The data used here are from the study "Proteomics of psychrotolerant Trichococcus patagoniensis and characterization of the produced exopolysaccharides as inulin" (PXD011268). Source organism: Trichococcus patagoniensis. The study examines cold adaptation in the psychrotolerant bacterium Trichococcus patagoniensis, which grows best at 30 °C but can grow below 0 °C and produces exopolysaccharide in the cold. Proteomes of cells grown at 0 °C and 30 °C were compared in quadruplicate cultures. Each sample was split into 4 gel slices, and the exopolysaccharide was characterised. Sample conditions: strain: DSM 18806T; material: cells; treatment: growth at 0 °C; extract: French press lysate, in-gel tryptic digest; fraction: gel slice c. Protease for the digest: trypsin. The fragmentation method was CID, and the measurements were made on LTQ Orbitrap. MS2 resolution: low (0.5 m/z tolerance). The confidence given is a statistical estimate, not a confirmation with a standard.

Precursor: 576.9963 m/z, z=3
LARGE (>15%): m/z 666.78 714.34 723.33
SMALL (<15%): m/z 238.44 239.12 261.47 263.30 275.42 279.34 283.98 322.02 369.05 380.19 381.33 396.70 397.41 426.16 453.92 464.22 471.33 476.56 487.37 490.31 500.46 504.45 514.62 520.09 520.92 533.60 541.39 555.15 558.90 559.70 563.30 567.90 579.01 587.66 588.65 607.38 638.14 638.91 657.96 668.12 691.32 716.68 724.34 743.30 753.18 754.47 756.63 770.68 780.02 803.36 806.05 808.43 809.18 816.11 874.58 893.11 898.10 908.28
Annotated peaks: y16-H2O+++ or y16-NH3+++ = 514.62, y14-H2O++ = 657.96, y14++ = 666.78, y15-H2O++ = 714.34, y15++ = 723.33, y16++ = 780.02, y17++ = 808.43
Peptide candidates: {"LGIIGTSSIAHAFATAAK": "very strong"}
Modified residues: none | Monoisotopic mass: 1727.9570 Da | Error: +5.8 ppm | Explained intensity: 62% | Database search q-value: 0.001 | Protein: Putative dehydrogenase (C8U37_11045, A0A2T5IJY0) | Measured neutral mass: 1727.967 Da | Order not shown by the fragments: G5-K18